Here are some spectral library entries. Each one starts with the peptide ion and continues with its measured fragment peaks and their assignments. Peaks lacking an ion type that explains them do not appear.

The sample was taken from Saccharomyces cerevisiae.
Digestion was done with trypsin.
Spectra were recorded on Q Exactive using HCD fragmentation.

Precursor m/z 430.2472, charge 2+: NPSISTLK
70.066 89 imm P
84.081 30 imm K-NH3
86.097 100 imm L/I
87.055 23 a1
129.102 43 y1-H2O
130.086 34 y1-NH3
147.112 79 y1
184.108 19 a2
212.102 16 b2
260.196 34 y2
361.244 27 y3
373.225 70 y7++
448.275 71 y4
561.360 19 y5
648.392 40 y6
Confidence in the match: very high, 99%

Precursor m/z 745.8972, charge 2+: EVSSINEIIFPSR
120.081 24 imm F
175.119 17 y1
201.124 100 a2
211.108 24 b2-H2O
229.118 20 b2
244.092 21 NE internal
357.178 18 INE internal
359.203 81 y3
385.171 23 b4-H2O
506.272 81 y4
619.354 55 y5
732.440 23 y6
861.479 16 y7
975.522 97 y8
1088.599 21 y9
1262.658 58 y11
Confidence in the match: very high, 99%

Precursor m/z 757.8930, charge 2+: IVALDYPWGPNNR
136.076 6 imm Y
159.091 5 imm W
175.119 5 y1
185.165 50 a2
213.159 54 b2
284.196 43 b3
300.155 20 ALD internal
392.180 6 LDY internal
420.710 6 y7++
500.256 14 y4
557.279 19 y5
743.354 8 y6
840.409 100 y7
1003.475 38 y8
1118.499 33 y9
1231.569 17 y10
1302.626 30 y11
Confidence in the match: very high, 99%

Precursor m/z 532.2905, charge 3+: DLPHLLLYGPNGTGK
110.071 7 imm H
129.102 13 y1-H2O
136.076 100 imm Y
147.112 8 y1
201.123 36 a2
204.134 6 y2
235.118 22 PH internal
287.152 9 y6++
573.296 12 y6
576.312 29 b5
612.308 7 y7-H2O
630.318 43 y7
689.396 39 b6
793.383 25 y8
802.478 13 b7
Confidence in the match: very high, 99%